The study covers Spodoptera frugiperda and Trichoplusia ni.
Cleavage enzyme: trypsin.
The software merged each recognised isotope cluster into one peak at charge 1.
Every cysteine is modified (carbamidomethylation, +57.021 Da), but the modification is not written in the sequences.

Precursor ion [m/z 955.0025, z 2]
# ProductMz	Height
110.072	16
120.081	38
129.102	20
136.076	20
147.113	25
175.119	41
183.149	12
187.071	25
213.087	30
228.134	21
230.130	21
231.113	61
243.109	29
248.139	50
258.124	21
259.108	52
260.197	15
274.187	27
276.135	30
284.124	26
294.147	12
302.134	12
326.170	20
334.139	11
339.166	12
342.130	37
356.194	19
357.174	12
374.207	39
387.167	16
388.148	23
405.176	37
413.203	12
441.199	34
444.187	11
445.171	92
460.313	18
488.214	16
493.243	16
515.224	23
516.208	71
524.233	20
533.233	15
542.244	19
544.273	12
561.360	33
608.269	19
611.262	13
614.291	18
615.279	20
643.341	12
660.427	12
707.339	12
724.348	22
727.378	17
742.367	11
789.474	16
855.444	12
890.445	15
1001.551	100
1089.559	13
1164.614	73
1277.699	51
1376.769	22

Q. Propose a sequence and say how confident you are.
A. QFEGAVIYPDEVTSLLK (confident)

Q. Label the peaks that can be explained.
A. 1001.551 y9, 445.171 b4-NH3, 1164.614 y10, 516.208 b5-NH3, 259.108 b2-NH3, 1277.699 y11, 248.139 a2, 374.207 IYP internal, 120.081 immonium F, 342.130 PDE internal, 405.176 b3, 441.199 PDEV internal, 561.360 y5, 276.135 b2, 213.087 PD internal, 147.113 y1, 187.071 EG internal, 515.224 b5-H2O, 388.148 b3-NH3, 1376.769 y12, 258.124 b2-H2O, 228.134 GAV internal, 129.102 y1-H2O, 615.279 b6-NH3, 136.076 immonium Y, 542.244 PDEVT internal, 460.313 y4, 614.291 b6-H2O, 727.378 b7-H2O, 789.474 y7, 387.167 b3-H2O, 533.233 b5, 260.197 y2, 890.445 b8-H2O, 357.174 EGAV internal, 660.427 y6, 444.187 b4-H2O, 334.139 FEG internal

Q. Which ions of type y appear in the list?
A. y1, y2, y4, y5, y6, y7, y9, y10, y11 and y12.